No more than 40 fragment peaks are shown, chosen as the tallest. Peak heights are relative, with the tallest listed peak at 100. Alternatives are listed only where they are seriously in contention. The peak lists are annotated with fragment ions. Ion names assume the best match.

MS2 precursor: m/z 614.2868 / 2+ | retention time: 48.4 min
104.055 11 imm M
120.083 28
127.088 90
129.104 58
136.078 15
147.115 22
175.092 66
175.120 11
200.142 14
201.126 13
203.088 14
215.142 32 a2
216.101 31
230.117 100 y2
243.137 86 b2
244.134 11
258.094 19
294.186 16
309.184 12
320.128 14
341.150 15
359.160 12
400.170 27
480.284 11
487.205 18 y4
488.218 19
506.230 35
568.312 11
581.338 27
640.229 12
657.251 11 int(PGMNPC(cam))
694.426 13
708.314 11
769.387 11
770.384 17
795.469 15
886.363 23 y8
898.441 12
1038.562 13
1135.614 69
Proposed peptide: LEVPGMNPC(cam)PN (0.60) / other (0.40)
Neutral mass: 1226.559 Da

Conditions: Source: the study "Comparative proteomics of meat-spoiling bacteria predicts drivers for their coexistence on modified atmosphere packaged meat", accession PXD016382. The sample: material: bacterial cells; medium: meat simulation medium; time: exponential growth phase. The peptides result from digestion with trypsin. Instrument and fragmentation method: Q Exactive HF-X, HCD.